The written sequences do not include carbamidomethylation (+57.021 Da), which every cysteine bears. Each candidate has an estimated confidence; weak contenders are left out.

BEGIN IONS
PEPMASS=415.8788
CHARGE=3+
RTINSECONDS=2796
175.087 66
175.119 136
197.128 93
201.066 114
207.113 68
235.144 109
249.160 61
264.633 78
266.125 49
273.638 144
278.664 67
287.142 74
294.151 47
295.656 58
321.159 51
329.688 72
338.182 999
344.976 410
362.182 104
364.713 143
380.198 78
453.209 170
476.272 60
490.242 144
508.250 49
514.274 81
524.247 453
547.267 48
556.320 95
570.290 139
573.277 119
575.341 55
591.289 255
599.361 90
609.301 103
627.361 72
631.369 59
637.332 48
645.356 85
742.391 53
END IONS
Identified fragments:
175.119 y1
338.182 y2
453.209 y3
524.247 y4
637.332 y5
508.250 b4
609.301 b5
321.159 y2-NH3
362.182 b3-H2O
490.242 b4-H2O
591.289 b5-H2O
266.125 internal HQ
Leading candidate: EIHQTIADYR (99%)
Modified residues: none
Molecular formula: C54H84N16O18
Monoisotopic mass: 1244.6149 Da
Error: -0.3 ppm
Explained intensity: 49%
Residues the ladder does not order: E1-Q4

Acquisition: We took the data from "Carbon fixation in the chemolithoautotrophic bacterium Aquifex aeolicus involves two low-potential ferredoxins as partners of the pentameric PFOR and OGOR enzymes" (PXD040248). Species sampled: Aquifex aeolicus. Shotgun proteomic profiling of the chemolithoautotrophic hyperthermophile Aquifex aeolicus grown on hydrogen, thiosulfate and CO2, to check which carbon fixation enzymes (reverse TCA cycle, putative Wood-Ljungdahl-like pathway) are produced. These two runs are duplicate total-protein extracts prepared with the S-Trap method; there is no experimental contrast. Sample details: strain: VF5; material: cells; medium: SME mineral medium with thiosulfate under H2/CO2; time: late exponential phase; extract: total protein extract (5% SDS), S-Trap digestion. The enzyme used for digestion was trypsin. Run on Q Exactive, fragmented with HCD.